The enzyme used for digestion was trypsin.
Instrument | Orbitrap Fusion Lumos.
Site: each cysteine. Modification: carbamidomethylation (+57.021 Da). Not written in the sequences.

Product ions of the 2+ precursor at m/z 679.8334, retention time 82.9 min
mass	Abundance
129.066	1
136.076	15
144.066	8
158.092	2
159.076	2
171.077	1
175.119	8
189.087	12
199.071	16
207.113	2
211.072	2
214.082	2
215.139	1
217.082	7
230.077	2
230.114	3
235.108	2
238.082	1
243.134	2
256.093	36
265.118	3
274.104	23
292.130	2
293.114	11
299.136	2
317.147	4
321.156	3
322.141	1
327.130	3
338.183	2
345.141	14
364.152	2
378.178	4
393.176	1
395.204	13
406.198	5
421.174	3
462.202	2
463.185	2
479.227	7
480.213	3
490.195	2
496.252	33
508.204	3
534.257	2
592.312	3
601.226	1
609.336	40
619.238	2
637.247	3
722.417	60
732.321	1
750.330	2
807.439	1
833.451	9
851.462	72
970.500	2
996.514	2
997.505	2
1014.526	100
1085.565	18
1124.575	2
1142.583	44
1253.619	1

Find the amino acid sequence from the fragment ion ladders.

Taking the precursor at m/z 679.8334 with its charge of 2+, we get a neutral mass of 1357.652 Da.

Beginning at water plus a proton (19.018), read the y ions from the C-terminus:
y1 175.119: +156.101 = R
y2 338.183: +163.064 = Y
y3 395.204: +57.021 = G
y4 496.252: +101.048 = T
y5 609.336: +113.084 = L/I
y6 722.417: +113.081 = L/I
y7 851.462: +129.045 = E
y8 1014.526: +163.064 = Y
y9 1085.565: +71.039 = A
y10 1142.583: +57.018 = G
Gap between the last y ion and the whole peptide (MH+): 216.08 = possibly D + T, or E + S (order not shown)

b ions, from the N-terminus, starting at a proton (1.007):
b2 217.082: +216.075 = possibly D + T, or E + S (order not shown)
b3 274.104: +57.022 = G
b4 345.141: +71.037 = A
b5 508.204: +163.063 = Y
b6 637.247: +129.043 = E
b7 750.330: +113.083 = L/I

These singly charged ions give only part of the sequence: <216.075>GAYELLTGYR. L = Leu or Ile.

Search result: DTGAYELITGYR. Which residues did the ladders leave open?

The gap of 216.075 is DT, calculated 216.075.
Peptide mass: 1357.651 Da (calculated).

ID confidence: confident
Fragment ions:
int(GA): 129.066
immonium Y: 136.076
y1-NH3: 158.092
int(TG): 159.076
y1: 175.119
a2: 189.087
b2-H2O: 199.071
int(AY-CO): 207.113
int(IT): 215.139
b2: 217.082
int(TGA): 230.114
int(AY): 235.108
int(EL): 243.134
b3-H2O: 256.093
int(YE-CO): 265.118
b3: 274.104
int(GAY): 292.130
int(YE): 293.114
a4: 317.147
y2-NH3: 321.156
int(TGY): 322.141
b4-H2O: 327.130
y2: 338.183
b4: 345.141
int(AYE): 364.152
y3-NH3: 378.178
int(TGAY): 393.176
y3: 395.204
int(YEL): 406.198
int(GAYE): 421.174
y4-NH3: 479.227
b5-H2O: 490.195
y4: 496.252
b5: 508.204
y5-NH3: 592.312
y5: 609.336
b6-H2O: 619.238
b6: 637.247
y6: 722.417
b7-H2O: 732.321
b7: 750.330
y7-H2O: 833.451
y7: 851.462
y8-H2O: 996.514
y8-NH3: 997.505
y8: 1014.526
y9: 1085.565
y10-H2O: 1124.575
y10: 1142.583